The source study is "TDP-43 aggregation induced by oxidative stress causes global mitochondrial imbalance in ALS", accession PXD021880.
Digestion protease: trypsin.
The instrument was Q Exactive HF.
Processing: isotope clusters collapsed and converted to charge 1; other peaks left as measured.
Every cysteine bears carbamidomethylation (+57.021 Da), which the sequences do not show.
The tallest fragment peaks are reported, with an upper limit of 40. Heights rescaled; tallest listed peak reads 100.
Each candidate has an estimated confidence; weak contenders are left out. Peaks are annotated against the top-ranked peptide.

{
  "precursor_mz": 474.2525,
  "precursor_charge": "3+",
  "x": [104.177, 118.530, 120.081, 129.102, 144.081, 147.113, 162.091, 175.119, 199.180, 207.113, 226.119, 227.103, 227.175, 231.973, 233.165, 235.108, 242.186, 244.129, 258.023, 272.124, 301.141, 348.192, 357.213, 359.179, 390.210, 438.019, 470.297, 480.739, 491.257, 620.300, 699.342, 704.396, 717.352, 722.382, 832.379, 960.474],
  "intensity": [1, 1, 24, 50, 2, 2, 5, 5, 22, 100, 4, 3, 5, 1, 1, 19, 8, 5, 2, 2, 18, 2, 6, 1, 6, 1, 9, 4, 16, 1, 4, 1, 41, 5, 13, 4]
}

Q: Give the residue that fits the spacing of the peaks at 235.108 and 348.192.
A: The gap is 113.084, which matches leucine or isoleucine (L/I), residue mass 113.084.

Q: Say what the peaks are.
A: 175.119: y1; 390.210: y3; 491.257: y4; 620.300: y5; 717.352: y6; 359.179: y6 2+; 832.379: y7; 960.474: y8; 480.739: y8 2+; 235.108: b2; 348.192: b3; 704.396: b6; 699.342: y6-H2O; 207.113: a2; 199.180: internal LL-CO; 227.103: internal PE; 227.175: internal LL; 242.186: internal LK; 244.129: internal KD; 357.213: internal LKD; 470.297: internal LLKD; 120.081: imm. F

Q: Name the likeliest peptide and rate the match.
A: SFLLKDPETSQR, almost certain, 99%

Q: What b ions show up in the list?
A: b2, b3 and b6.

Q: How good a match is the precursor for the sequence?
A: m/z (calc) = 474.2525; error = -0.1 ppm.

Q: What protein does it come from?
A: Serine hydroxymethyltransferase, mitochondrial (Shmt2, Q9CZN7), residues 470 to 481.

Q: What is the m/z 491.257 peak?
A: At m/z 491.257 the ion is y4, which denotes the last 4 residues (TSQR), charge 1+.